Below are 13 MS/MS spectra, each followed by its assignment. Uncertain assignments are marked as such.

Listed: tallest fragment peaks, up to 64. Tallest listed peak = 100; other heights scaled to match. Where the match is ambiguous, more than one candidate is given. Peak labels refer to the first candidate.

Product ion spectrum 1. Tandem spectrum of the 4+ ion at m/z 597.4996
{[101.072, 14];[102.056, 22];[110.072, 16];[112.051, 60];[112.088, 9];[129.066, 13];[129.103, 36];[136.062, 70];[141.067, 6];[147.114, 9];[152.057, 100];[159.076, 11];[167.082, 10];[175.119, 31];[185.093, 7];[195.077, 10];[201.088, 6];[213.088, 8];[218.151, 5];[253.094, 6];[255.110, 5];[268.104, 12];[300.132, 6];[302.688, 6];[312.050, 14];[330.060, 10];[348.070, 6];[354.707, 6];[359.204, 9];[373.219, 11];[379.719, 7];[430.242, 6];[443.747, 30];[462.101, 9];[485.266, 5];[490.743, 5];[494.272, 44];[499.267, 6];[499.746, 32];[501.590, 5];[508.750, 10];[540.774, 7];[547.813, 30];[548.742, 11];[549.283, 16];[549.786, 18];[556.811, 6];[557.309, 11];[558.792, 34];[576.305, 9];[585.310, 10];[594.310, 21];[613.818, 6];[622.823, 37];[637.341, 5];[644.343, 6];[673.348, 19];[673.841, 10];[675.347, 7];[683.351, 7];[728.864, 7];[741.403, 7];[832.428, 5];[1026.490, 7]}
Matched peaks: 175.119 = y1 +R | 373.219 = y3 +PT | 379.719 = y7^2 | 443.747 = y9^2 +GA | 494.272 = y10^2 +T | 558.792 = y11^2 +E | 594.310 = y12^2 +A | 622.823 = y13^2 +G | 673.348 = y14^2 +T | 129.066 = b2 +AG | 300.132 = b4 +GN | 741.403 = y7-NH3 | 485.266 = y10-H2O^2 | 549.786 = y11-H2O^2 | 585.310 = y12-H2O^2 | 613.818 = y13-H2O^2 | 728.864 = y15-H2O^2 | 101.072 = a2 | 102.056 = imm. E | 112.088 = imm. R-NH3
Candidate sequences:
#1 AGGNS(+79.97)SDDEETGAETGAGTARPTR: 0.45
#2 AGGNSS(+79.97)DDEETGAETGAGTARPTR: 0.40
The peaks do not settle the modification site.

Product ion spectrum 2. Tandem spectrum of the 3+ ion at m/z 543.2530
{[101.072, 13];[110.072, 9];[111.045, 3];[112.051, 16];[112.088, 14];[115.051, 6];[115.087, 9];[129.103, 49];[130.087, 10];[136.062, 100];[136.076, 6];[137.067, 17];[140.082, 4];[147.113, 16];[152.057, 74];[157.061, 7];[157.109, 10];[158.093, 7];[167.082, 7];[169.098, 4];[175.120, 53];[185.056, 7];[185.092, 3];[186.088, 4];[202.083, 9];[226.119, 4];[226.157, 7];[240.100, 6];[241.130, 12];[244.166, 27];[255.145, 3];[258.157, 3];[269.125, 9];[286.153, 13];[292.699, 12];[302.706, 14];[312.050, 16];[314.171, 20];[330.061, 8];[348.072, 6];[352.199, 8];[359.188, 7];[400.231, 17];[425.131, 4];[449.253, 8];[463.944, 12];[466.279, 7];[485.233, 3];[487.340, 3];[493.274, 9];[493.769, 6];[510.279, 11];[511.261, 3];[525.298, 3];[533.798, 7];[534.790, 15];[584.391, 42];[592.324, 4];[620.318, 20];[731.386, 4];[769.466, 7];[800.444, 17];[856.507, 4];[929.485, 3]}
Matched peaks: 175.120 = y1 +R | 487.340 = y4 +ALK | 584.391 = y5 +P | 292.699 = y5^2 | 769.466 = y7 +GQ | 856.507 = y8 +S | 202.083 = b2 +SN | 157.109 = y1-H2O | 158.093 = y1-NH3 | 185.056 = b2-NH3 | 101.072 = imm. Q | 112.088 = imm. R-NH3
Candidate sequences:
#1 SNS(+79.97)TSSQSGQPALKR: 0.40
#2 SNST(+79.97)SSQSGQPALKR: 0.25
#3 SNSTS(+79.97)SQSGQPALKR: 0.15
#4 SNSTSS(+79.97)QSGQPALKR: 0.05
The peaks do not settle the modification site.

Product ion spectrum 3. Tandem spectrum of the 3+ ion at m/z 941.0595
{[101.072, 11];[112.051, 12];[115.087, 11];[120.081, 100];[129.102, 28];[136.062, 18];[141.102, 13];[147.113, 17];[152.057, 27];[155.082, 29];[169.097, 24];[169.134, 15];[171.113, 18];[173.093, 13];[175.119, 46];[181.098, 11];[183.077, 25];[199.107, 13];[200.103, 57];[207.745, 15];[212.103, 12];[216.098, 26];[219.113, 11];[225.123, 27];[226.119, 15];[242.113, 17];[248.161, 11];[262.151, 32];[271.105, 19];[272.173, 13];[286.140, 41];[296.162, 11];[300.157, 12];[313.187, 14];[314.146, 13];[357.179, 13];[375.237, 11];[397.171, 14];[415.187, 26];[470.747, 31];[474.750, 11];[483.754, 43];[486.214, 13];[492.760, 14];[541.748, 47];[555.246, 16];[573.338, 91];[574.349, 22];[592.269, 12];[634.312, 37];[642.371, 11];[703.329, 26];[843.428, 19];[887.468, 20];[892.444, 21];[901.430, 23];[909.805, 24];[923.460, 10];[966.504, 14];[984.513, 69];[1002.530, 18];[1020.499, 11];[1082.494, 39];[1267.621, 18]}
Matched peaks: 175.119 = y1 +R | 262.151 = y2 +S | 375.237 = y3 +L | 573.338 = y5 +PT | 1082.494 = y10 | 541.748 = y10^2 | 592.269 = y11^2 +T | 200.103 = b2 +AQ | 314.146 = b3 +N | 415.187 = b4 +T | 887.468 = y9-H3PO4 | 984.513 = y10-H3PO4 | 492.760 = y10-H3PO4^2 | 183.077 = b2-NH3 | 555.246 = b6-H2O | 155.082 = PG internal | 171.113 = TP-CO internal | 173.093 = AT internal | 181.098 = TP-H2O internal | 199.107 = TP internal | 216.098 = NT internal | 219.113 = FA internal | 242.113 = PGS internal | 101.072 = imm. Q | 120.081 = imm. F
Candidate sequences:
#1 AQNTGTSTGS(+79.97)FGSGSFATPGSTS(+79.97)PTLSR: 0.15
#2 AQNTGTS(+79.97)TGSFGSGSFATPGSTS(+79.97)PTLSR: 0.10
#3 AQNTGTSTGSFGSGS(+79.97)FATPGSTS(+79.97)PTLSR: 0.10
#4 AQNTGT(+79.97)STGSFGSGSFATPGSTS(+79.97)PTLSR: 0.10
The peaks do not settle the modification site.

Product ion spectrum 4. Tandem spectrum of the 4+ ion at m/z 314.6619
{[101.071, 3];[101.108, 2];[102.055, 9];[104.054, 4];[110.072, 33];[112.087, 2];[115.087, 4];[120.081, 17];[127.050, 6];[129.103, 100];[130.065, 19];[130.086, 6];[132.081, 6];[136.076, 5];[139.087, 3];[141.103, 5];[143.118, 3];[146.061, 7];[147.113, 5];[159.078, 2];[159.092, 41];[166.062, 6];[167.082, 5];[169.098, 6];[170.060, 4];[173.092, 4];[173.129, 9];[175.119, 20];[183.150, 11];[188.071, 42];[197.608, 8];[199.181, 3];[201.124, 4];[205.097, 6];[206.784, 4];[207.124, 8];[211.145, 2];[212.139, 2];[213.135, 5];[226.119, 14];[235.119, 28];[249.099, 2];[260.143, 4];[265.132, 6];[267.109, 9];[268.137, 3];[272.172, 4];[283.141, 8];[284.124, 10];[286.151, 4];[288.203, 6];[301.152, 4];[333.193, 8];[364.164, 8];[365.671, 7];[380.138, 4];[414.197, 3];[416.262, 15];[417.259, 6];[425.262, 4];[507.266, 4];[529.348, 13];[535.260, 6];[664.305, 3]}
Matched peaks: 205.097 = y1 +W | 333.193 = y2 +K | 365.671 = y5^2 +HEM | 414.197 = y6^2 +P | 301.152 = b3 +KGD | 169.098 = b2-NH3 | 283.141 = b3-H2O | 284.124 = b3-NH3 | 101.108 = a1 | 364.164 = PHE internal | 102.055 = imm. E | 104.054 = imm. M | 110.072 = imm. H | 159.092 = imm. W
Candidate sequences:
#1 KGDKPHEMKW: 0.99

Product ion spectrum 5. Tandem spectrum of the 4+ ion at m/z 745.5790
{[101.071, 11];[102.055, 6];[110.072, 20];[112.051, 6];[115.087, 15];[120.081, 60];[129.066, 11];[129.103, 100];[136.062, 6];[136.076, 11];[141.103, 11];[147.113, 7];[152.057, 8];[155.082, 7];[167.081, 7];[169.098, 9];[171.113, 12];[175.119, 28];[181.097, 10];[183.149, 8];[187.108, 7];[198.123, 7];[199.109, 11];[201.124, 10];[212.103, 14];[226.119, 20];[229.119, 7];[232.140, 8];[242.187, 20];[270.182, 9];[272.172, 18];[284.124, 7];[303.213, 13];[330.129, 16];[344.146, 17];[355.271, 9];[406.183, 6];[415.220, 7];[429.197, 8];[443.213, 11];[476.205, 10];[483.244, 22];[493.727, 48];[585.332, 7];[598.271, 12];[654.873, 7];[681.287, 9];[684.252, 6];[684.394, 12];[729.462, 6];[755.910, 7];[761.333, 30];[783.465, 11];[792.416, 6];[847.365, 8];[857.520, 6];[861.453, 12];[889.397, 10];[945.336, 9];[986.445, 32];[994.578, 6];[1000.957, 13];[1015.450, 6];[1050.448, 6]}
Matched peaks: 175.119 = y1 +R | 232.140 = y2 +G | 483.244 = y4 +NH | 598.271 = y5 +D | 761.333 = y6 +Y | 889.397 = y7 +Q | 986.445 = y8 +P | 493.727 = y8^2 | 242.187 = b2 +LK | 355.271 = b3 +I | 585.332 = b5 +DD | 684.394 = b6 +V | 783.465 = b7 +V | 284.124 = PAD internal | 330.129 = DDV internal | 344.146 = IDD internal | 429.197 = DDVV internal | 443.213 = IDDV internal | 101.071 = imm. Q | 110.072 = imm. H | 136.076 = imm. Y
Candidate sequences:
#1 LKIDDVVPADGDRS(+79.97)PS(+79.97)PAPQYDNHGR: 0.90

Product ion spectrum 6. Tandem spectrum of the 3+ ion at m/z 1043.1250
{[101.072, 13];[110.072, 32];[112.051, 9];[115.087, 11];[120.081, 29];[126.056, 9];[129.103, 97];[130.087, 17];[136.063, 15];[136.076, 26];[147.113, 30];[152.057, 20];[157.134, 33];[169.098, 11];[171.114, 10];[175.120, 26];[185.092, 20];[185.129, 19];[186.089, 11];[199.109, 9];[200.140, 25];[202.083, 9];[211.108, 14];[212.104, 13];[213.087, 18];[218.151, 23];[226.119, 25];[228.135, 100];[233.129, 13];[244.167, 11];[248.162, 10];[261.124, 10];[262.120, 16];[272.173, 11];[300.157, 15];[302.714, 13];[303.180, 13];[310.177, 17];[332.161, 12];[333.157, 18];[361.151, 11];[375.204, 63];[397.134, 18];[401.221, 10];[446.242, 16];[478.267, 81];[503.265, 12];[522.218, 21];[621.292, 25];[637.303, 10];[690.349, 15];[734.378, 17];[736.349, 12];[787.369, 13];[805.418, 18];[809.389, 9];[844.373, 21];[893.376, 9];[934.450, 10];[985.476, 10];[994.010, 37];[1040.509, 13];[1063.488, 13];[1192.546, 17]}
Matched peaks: 147.113 = y1 +K | 218.151 = y2 +A | 478.267 = y4 +PY | 690.349 = y6 +PD | 228.135 = b2 +IN | 375.204 = b3 +F | 446.242 = b4 +A | 129.103 = y1-H2O | 130.087 = y1-NH3 | 1040.509 = y10-H3PO4 | 211.108 = b2-NH3 | 200.140 = a2 | 332.161 = PYA internal | 333.157 = NFA internal | 110.072 = imm. H | 120.081 = imm. F | 136.076 = imm. Y
Candidate sequences:
#1 INFAKPPSASNT(+79.97)PGHDGAFPS(+79.97)PSPDPYAK: 0.25
#2 INFAKPPSASNT(+79.97)PGHDGAFPSPS(+79.97)PDPYAK: 0.15
#3 INFAKPPS(+79.97)ASNTPGHDGAFPS(+79.97)PSPDPYAK: 0.15
#4 INFAKPPS(+79.97)ASNTPGHDGAFPSPS(+79.97)PDPYAK: 0.10
The peaks do not settle the modification site.

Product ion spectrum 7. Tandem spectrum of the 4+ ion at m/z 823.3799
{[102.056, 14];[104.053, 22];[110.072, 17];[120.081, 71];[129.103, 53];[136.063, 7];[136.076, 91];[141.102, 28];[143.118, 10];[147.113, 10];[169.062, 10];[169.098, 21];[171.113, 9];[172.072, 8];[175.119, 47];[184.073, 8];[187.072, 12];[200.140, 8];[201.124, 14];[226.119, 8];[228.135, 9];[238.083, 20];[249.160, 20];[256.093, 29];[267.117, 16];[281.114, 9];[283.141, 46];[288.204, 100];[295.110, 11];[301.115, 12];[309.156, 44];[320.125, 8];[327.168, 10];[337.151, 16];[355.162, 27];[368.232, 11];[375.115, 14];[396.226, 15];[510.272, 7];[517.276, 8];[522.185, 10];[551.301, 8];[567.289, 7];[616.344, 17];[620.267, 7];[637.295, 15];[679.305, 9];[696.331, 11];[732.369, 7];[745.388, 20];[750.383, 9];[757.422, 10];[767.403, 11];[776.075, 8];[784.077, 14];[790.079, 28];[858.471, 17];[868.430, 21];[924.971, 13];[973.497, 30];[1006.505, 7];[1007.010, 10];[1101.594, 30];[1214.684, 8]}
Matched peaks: 175.119 = y1 +R | 288.204 = y2 +L | 517.276 = y4 +ND | 616.344 = y5 +V | 745.388 = y6 +E | 858.471 = y7 +I | 973.497 = y8 +D | 1101.594 = y9 +K | 551.301 = y9^2 | 1214.684 = y10 +I | 767.403 = y13^2 +GDF | 868.430 = y15^2 +SD | 924.971 = y16^2 +I | 1006.505 = y17^2 +Y | 187.072 = b2 +EG | 169.062 = b2-H2O | 256.093 = b3-H3PO4 | 355.162 = b4-H3PO4 | 637.295 = b7-H3PO4 | 750.383 = b8-H3PO4 | 102.056 = a1 | 141.102 = PA-CO internal | 169.098 = PA internal | 172.072 = NG internal | 200.140 = NI-CO internal | 201.124 = IS internal | 228.135 = NI internal | 267.117 = MY-CO internal | 283.141 = PAN internal | 295.110 = MY internal | 301.115 = NGE internal | 320.125 = GDF internal | 375.115 = SDGD internal | 396.226 = PANI internal | 510.272 = PANIN internal | 567.289 = PANING internal | 104.053 = imm. M | 120.081 = imm. F | 136.076 = imm. Y | 1007.010 = y17^2 13C
Candidate sequences:
#1 EGS(+79.97)VPANINGEMYISDGDFIKDIEVNDLR: 0.98

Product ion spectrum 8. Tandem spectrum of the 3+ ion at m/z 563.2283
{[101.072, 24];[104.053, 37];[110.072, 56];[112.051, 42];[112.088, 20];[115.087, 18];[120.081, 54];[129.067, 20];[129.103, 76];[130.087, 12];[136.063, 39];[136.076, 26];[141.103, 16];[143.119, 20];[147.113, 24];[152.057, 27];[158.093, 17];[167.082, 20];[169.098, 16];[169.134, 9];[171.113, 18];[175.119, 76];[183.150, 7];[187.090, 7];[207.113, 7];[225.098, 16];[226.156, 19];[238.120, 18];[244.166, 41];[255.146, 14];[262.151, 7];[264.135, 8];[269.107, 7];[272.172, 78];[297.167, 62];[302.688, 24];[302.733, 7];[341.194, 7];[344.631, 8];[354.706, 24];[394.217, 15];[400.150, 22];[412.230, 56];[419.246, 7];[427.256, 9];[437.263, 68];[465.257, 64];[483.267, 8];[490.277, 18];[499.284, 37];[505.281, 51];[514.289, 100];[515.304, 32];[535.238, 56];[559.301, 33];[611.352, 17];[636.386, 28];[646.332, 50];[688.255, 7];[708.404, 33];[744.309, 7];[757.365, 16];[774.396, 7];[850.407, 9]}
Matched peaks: 175.119 = y1 +R | 272.172 = y2 +P | 744.309 = y6 | 400.150 = b3 +MMH | 688.255 = b6 +SNS | 344.631 = b6^2 | 158.093 = y1-NH3 | 255.146 = y2-NH3 | 341.194 = y3-H3PO4 | 412.230 = y4-H3PO4 | 559.301 = y5-H3PO4 | 646.332 = y6-H3PO4 | 774.396 = y7-H3PO4 | 101.072 = imm. Q | 104.053 = imm. M | 110.072 = imm. H | 112.088 = imm. R-NH3 | 120.081 = imm. F
Candidate sequences:
#1 MMHSNSQQSFAS(+79.97)PR: 0.99

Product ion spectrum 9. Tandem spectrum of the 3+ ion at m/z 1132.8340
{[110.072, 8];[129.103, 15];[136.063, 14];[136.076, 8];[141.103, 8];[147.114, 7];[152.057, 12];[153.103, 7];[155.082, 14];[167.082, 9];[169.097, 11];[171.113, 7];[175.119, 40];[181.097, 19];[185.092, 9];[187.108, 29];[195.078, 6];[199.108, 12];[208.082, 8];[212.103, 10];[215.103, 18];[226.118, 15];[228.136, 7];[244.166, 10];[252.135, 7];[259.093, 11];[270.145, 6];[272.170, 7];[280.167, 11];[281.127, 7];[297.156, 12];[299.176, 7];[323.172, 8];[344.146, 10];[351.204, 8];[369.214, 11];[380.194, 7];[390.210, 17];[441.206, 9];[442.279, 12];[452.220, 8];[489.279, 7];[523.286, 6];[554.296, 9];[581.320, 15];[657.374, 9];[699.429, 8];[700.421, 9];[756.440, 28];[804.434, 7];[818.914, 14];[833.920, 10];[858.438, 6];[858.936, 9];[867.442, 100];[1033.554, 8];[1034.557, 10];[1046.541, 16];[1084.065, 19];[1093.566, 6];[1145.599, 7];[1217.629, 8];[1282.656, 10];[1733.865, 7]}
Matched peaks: 175.119 = y1 +R | 442.279 = y4 +GPL | 657.374 = y6 +SQ | 804.434 = y7 +F | 1046.541 = y9 +NQ | 1145.599 = y10 +V | 1282.656 = y11 +H | 818.914 = y14^2 +PQE | 1733.865 = y15 +P | 867.442 = y15^2 | 215.103 = b2 +DV | 344.146 = b3 +E | 858.438 = y15-H2O^2 | 858.936 = y15-NH3^2 | 187.108 = a2 | 252.135 = ATP-H2O internal | 270.145 = ATP internal | 323.172 = PPQ internal | 110.072 = imm. H
Candidate sequences:
#1 DVEETS(+79.97)QVNS(+79.97)LEATPPQEHVNQFSQGPLR: 0.20
#2 DVEET(+79.97)S(+79.97)QVNSLEATPPQEHVNQFSQGPLR: 0.15
#3 DVEET(+79.97)SQVNS(+79.97)LEATPPQEHVNQFSQGPLR: 0.15
#4 DVEETS(+79.97)QVNSLEAT(+79.97)PPQEHVNQFSQGPLR: 0.15
The peaks do not settle the modification site.

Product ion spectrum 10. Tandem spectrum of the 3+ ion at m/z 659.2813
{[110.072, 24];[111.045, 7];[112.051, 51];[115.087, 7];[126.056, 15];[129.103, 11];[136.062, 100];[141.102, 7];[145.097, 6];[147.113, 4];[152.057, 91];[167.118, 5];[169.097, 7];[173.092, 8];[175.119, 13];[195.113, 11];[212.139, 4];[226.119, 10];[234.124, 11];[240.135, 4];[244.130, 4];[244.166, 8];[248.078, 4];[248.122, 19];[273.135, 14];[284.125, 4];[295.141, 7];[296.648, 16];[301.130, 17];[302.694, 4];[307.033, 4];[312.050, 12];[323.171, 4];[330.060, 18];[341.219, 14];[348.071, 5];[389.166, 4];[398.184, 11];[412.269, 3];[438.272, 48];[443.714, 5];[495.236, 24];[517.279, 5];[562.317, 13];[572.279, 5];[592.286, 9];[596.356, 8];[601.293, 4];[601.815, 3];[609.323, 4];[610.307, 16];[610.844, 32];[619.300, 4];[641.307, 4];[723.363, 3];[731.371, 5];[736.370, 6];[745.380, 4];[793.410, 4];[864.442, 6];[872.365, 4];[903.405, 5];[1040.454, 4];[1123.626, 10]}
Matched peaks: 147.113 = y1 +K | 244.166 = y2 +P | 341.219 = y3 +P | 438.272 = y4 +P | 301.130 = b2 +HY | 398.184 = b3 +P | 495.236 = b4 +P | 248.122 = b4^2 | 592.286 = b5 +P | 296.648 = b5^2 | 129.103 = y1-H2O | 903.405 = y9-H2O | 443.714 = b8-H3PO4^2 | 273.135 = a2 | 323.171 = PPQ internal | 517.279 = PPPPQ internal | 110.072 = imm. H
Candidate sequences:
#1 HYPPPPQS(+79.97)AGSSAT(+79.97)PPPK: 0.45
#2 HYPPPPQS(+79.97)AGSS(+79.97)ATPPPK: 0.30
#3 HYPPPPQS(+79.97)AGS(+79.97)SATPPPK: 0.15
The peaks do not settle the modification site.

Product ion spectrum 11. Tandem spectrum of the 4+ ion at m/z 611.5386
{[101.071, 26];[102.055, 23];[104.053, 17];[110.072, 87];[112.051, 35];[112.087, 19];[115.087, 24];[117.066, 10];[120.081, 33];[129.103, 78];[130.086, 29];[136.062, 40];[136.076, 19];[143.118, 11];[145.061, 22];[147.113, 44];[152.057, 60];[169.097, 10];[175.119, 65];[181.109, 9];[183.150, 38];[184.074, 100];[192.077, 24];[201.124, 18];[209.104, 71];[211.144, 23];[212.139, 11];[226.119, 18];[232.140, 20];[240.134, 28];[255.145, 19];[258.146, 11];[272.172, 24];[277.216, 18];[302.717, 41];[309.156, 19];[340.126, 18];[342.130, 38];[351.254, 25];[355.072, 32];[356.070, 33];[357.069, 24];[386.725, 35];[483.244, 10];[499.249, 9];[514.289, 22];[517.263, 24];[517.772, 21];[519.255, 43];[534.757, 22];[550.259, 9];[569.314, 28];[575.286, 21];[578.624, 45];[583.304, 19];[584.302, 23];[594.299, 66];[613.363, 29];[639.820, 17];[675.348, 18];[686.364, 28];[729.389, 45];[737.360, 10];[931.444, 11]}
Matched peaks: 175.119 = y1 +R | 232.140 = y2 +G | 519.255 = y5 +GTE | 729.389 = y7 +PI | 931.444 = y9 +SD | 534.757 = y10^2 +H | 639.820 = y12^2 +PL | 145.061 = b2 +GS | 117.066 = a2 | 101.071 = imm. Q | 102.055 = imm. E | 110.072 = imm. H | 112.087 = imm. R-NH3
Candidate sequences:
#1 GSS(+79.97)SSRGPQQLPLHSDPIGTEGR: 0.35
#2 GSSS(+79.97)SRGPQQLPLHSDPIGTEGR: 0.25
#3 GSSSS(+79.97)RGPQQLPLHSDPIGTEGR: 0.25
The peaks do not settle the modification site.

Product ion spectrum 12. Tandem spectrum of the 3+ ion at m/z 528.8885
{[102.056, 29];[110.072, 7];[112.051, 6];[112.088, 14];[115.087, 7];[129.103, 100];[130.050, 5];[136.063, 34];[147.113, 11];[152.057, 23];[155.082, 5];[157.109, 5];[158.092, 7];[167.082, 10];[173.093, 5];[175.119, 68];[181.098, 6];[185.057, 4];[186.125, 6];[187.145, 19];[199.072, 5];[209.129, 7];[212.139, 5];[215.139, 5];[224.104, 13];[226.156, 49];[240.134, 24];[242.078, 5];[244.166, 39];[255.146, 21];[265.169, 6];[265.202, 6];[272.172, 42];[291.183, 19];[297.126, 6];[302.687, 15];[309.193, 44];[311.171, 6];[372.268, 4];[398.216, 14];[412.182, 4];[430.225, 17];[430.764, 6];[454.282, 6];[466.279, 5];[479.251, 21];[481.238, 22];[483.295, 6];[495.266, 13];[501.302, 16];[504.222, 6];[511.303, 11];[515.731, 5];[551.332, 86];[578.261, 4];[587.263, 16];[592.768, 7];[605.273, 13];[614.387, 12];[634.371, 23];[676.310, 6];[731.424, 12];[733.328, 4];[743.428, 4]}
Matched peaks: 175.119 = y1 +R | 272.172 = y2 +P | 297.126 = y5^2 +PGS(+79.97) | 504.222 = b4 | 605.273 = b5 +T | 676.310 = b6 +A | 733.328 = b7 +G | 157.109 = y1-H2O | 158.092 = y1-NH3 | 255.146 = y2-NH3 | 398.216 = y4-H3PO4 | 495.266 = y5-H3PO4 | 587.263 = b5-H2O | 102.056 = imm. E | 112.088 = imm. R-NH3
Candidate sequences:
#1 RESMTAGSDGPGS(+79.97)PR: 0.98

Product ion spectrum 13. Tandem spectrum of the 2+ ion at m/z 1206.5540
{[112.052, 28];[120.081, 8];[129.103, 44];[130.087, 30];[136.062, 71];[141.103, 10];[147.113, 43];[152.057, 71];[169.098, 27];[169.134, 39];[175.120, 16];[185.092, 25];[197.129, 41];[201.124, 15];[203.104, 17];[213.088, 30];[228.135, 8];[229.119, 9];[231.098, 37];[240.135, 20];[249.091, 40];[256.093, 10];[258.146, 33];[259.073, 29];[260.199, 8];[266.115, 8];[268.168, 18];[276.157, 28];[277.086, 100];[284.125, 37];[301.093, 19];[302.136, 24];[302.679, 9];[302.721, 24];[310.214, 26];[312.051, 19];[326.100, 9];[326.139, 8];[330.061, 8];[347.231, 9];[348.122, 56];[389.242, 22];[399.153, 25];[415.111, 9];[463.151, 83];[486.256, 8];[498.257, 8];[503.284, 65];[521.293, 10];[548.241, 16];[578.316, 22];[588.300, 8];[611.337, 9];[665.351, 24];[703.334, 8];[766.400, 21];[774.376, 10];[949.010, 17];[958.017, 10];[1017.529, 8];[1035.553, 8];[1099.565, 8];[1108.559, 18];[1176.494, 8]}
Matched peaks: 147.113 = y1 +K | 260.199 = y2 +I | 347.231 = y3 +S | 521.293 = y5 +SS | 578.316 = y6 +G | 665.351 = y7 +S | 766.400 = y8 +T | 231.098 = b2 +TE | 302.136 = b3 +A | 498.257 = b5 +PV | 611.337 = b6 +L | 129.103 = y1-H2O | 130.087 = y1-NH3 | 503.284 = y5-H2O | 213.088 = b2-H2O | 284.125 = b3-H2O | 203.104 = a2 | 268.168 = APV internal | 310.214 = PVL internal
Candidate sequences:
#1 TEAPVLSASQSKS(+79.97)S(+79.97)LTSGSSSIK: 0.30
#2 TEAPVLSASQS(+79.97)KSS(+79.97)LTSGSSSIK: 0.15
#3 TEAPVLSASQS(+79.97)KS(+79.97)SLTSGSSSIK: 0.15
#4 TEAPVLSAS(+79.97)QSKS(+79.97)SLTSGSSSIK: 0.10
The peaks do not settle the modification site.

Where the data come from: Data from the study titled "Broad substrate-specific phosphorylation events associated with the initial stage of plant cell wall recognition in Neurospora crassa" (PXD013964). Material from Neurospora crassa was analysed. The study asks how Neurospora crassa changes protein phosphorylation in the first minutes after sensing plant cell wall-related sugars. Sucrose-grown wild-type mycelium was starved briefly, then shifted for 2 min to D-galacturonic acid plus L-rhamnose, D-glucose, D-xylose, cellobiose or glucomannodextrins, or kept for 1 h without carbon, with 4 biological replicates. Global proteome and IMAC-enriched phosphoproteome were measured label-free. Protein cleavage by trypsin. What were the spectra measured on? Q Exactive.